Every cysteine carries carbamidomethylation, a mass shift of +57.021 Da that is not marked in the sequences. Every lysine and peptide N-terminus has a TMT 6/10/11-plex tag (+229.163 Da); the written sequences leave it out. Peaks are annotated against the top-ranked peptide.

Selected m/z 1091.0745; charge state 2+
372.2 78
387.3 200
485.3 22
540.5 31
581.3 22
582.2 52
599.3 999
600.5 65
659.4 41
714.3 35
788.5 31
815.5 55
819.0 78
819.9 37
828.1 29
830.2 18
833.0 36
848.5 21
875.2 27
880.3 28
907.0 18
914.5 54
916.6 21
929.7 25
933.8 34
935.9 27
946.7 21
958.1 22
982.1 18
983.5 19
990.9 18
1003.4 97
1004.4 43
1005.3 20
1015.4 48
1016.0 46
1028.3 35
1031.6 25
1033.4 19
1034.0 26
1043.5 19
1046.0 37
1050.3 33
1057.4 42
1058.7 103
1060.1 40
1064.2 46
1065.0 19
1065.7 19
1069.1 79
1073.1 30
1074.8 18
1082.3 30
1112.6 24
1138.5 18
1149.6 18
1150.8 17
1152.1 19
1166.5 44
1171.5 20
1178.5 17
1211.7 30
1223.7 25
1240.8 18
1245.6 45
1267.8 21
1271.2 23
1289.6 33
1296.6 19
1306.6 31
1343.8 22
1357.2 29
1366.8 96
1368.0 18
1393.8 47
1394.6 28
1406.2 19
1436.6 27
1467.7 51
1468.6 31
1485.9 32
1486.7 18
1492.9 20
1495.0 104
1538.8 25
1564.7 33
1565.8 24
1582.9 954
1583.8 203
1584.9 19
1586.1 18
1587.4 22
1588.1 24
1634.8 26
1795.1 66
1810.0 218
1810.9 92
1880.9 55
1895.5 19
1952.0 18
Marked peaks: 387.3 is y3 +VLR | 599.3 is y5 +PD | 714.3 is y6 +D | 815.5 is y7 +T | 914.5 is y8 +V | 1306.6 is y11 +QYT | 1393.8 is y12 +S | 1495.0 is y13 +T | 1810.0 is y16 +PAF | 1880.9 is y17 +A | 372.2 is b2 +AA | 540.5 is b4 +PA | 788.5 is b6 +FT | 1003.4 is b8 +SQ | 1166.5 is b9 +Y | 1267.8 is b10 +T | 1366.8 is b11 +V | 1467.7 is b12 +T | 1582.9 is b13 +D | 485.3 is y4-NH3 | 1289.6 is y11-NH3 | 1564.7 is b13-H2O | 659.4 is a5 | 1082.3 is parent-H2O++ | 600.5 is y5 isotope | 1004.4 is b8 isotope | 1468.6 is b12 isotope | 1583.8 is b13 isotope | 1810.9 is y16 isotope
Ranked matches:
1) AAPAFTSQYTVTDPDVLR	high, 99%
Modifications: only the fixed ones | Molecular formula: C95[13C]4H154N23[15N]O31 | Error: +1.3 ppm | Backbone bonds with an ion: 13 of 17 | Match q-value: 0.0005 | Observed mass: 2180.134 Da | Peptide ends: one end was not made by the enzyme | Residues whose order the peaks leave open: P3-A4, P14-D15, V16-R18

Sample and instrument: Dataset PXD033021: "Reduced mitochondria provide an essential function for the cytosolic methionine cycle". The sample is from Paratrimastix pyriformis. The sample: material: cells; tmt channels: differential centrifugation subcellular fractions (LOPIT). Proteins were subjected to digestion with trypsin. Measured on Orbitrap Fusion (CID). Fragments were measured at unit resolution, so match them within 0.5 m/z.